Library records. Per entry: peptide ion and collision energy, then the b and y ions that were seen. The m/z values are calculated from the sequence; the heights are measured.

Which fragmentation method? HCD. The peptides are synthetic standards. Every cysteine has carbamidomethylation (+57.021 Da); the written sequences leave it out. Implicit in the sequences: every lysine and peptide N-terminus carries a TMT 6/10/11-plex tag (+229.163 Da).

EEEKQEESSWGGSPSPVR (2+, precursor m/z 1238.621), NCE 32
(1059.52,999) = y17²⁺
(1116.54,829) = y11
(930.48,799) = y15²⁺
(995.00,679) = y16²⁺
(1360.70,509) = b7
(1231.66,500) = b6
(175.12,480) = y1
(1245.59,480) = y12
(1151.57,450) = b17²⁺
(555.32,420) = y5
(756.40,370) = y8
(974.56,300) = b4
(1102.61,290) = b5
(617.30,280) = b3
(1374.63,280) = y13
(1029.51,270) = y10
(488.26,260) = b2
(1502.69,230) = y14
(359.21,220) = b1
(942.48,220) = y9
(1053.51,210) = b15²⁺
(961.46,200) = b13²⁺
(699.38,190) = y7
(371.24,180) = y3
(642.36,170) = y6
(1720.84,160) = b10
(1447.73,140) = b8
(1534.76,110) = b9
(1859.94,90) = y15

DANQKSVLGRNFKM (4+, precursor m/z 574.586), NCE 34
(345.20,999) = b1
(551.82,999) = b6²⁺
(601.35,999) = b7²⁺
(651.05,999) = y13³⁺
(507.32,666) = y2
(508.30,666) = b5²⁺
(509.97,666) = b10³⁺
(640.87,333) = y9²⁺
(654.38,333) = y3
(657.89,333) = b8²⁺
(686.40,333) = b9²⁺
(768.43,333) = y4

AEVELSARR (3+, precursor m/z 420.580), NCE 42
(430.25,999) = b2
(175.12,500) = y1
(529.32,380) = b3
(301.21,250) = b1
(402.26,250) = y3
(658.36,230) = b4
(301.69,160) = y5²⁺
(489.29,70) = y4
(245.15,60) = y4²⁺
(415.75,60) = y7²⁺
(731.42,60) = y6
(480.27,40) = y8²⁺
(602.37,40) = y5
(366.21,30) = y6²⁺
(830.48,30) = y7

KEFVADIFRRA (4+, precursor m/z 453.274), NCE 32
(331.71,999) = y5²⁺
(574.84,879) = b6²⁺
(432.27,170) = b3²⁺
(481.81,130) = b4²⁺
(517.33,80) = b5²⁺
(574.35,80) = b10³⁺
(358.74,70) = b2²⁺
(547.81,30) = y9²⁺
(294.22,20) = b1²⁺
(612.33,20) = y10²⁺
(631.38,20) = b7²⁺
(246.16,10) = y2
(275.17,10) = y4²⁺
(474.27,10) = y8²⁺

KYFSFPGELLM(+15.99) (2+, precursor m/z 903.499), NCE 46
(166.05,999) = y1
(587.43,921) = b1
(984.59,711) = b4
(566.33,622) = b5²⁺
(897.56,555) = b3
(750.49,500) = b2
(643.37,455) = b7²⁺
(279.14,300) = y2
(1131.66,289) = b5
(707.89,144) = b8²⁺
(1285.73,89) = b7
(1414.78,78) = b8
(614.86,55) = b6²⁺

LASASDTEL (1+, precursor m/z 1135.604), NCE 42
(343.25,999) = b1
(414.29,659) = b2
(501.32,529) = b3
(774.42,190) = b6
(572.36,120) = b4
(659.39,60) = b5
(875.47,20) = b7

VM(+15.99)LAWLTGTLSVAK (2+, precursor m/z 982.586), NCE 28
(376.28,999) = y1
(660.40,894) = b4
(1005.61,868) = y8
(447.31,841) = y2
(904.57,736) = y7
(846.47,683) = b5
(959.56,683) = b6
(329.24,657) = b1
(1118.70,631) = y9
(633.41,579) = y4
(1304.78,394) = y10
(589.36,368) = b3
(1060.61,368) = b7
(546.38,289) = y3
(1375.81,237) = y11
(476.27,210) = b2
(746.50,210) = y5
(1117.63,131) = b8
(1635.93,105) = y13
(818.47,79) = y13²⁺
(1331.76,79) = b10
(1418.79,79) = b11
(1588.90,79) = b13

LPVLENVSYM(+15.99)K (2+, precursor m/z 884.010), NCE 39
(343.25,999) = b1
(376.28,330) = y1
(539.38,120) = b3
(440.31,60) = b2
(781.50,60) = b5
(895.55,60) = b6
(652.46,50) = b4
(773.41,40) = y4
(523.31,30) = y2
(994.61,30) = b7
(686.37,20) = y3
(1081.65,20) = b8
(986.52,10) = y6
(1424.77,10) = y10

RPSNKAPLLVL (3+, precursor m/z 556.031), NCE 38
(661.92,999) = b8²⁺
(718.46,775) = b9²⁺
(556.85,250) = b6²⁺
(231.17,162) = y2
(132.10,100) = y1
(605.38,100) = b7²⁺
(386.27,75) = b1
(521.33,62) = b5²⁺
(768.00,62) = b10²⁺
(640.91,50) = y10²⁺
(193.64,37) = b1²⁺
(344.25,25) = y3
(342.70,12) = b4²⁺
(570.36,12) = b3
(684.40,12) = b4

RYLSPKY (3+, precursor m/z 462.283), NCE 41
(636.39,999) = y3
(386.27,779) = b1
(539.34,769) = y2
(193.64,470) = b1²⁺
(723.42,410) = y4
(846.50,300) = b5
(749.45,210) = b4
(375.23,200) = b4²⁺
(549.33,200) = b2
(182.08,160) = y1
(275.17,140) = b2²⁺
(662.42,140) = b3
(836.51,90) = y5
(318.70,70) = y3²⁺
(999.57,70) = y6
(423.76,60) = b5²⁺

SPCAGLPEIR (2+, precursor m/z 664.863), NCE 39
(288.20,999) = y2
(317.20,639) = b1
(1012.52,609) = y9
(702.34,450) = b5
(815.43,450) = b6
(175.12,430) = y1
(1041.52,230) = b8
(514.30,170) = y4
(755.44,120) = y7
(645.32,100) = b4
(684.40,100) = y6
(915.47,100) = y8
(574.29,70) = b3
(506.77,50) = y9²⁺
(627.38,30) = y5

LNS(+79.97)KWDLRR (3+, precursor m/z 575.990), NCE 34
(175.12,999) = y1
(444.30,350) = y3
(641.83,260) = b6²⁺
(343.25,140) = b1
(222.66,110) = y3²⁺
(551.84,110) = y6²⁺
(457.30,90) = b2
(776.43,80) = b8²⁺
(559.33,20) = y4

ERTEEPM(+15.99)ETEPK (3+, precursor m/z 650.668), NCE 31
(473.33,999) = y2
(437.73,602) = b5²⁺
(739.34,506) = b10²⁺
(624.29,329) = b8²⁺
(703.42,287) = y4
(538.78,219) = y7²⁺
(674.82,219) = b9²⁺
(237.17,192) = y2²⁺
(373.21,178) = b4²⁺
(559.77,178) = b7²⁺
(602.37,164) = y3
(874.45,150) = b5
(359.21,68) = b1
(376.28,68) = y1
(486.25,68) = b6²⁺
(1076.55,55) = y7
(832.46,41) = y5

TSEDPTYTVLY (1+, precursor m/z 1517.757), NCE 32
(662.32,999) = b4
(1124.53,230) = b8
(1023.48,160) = b7
(1223.60,160) = b9
(860.42,110) = b6
(1336.68,100) = b10
(547.29,90) = b3
(331.22,50) = b1
(418.25,30) = b2
(759.37,30) = b5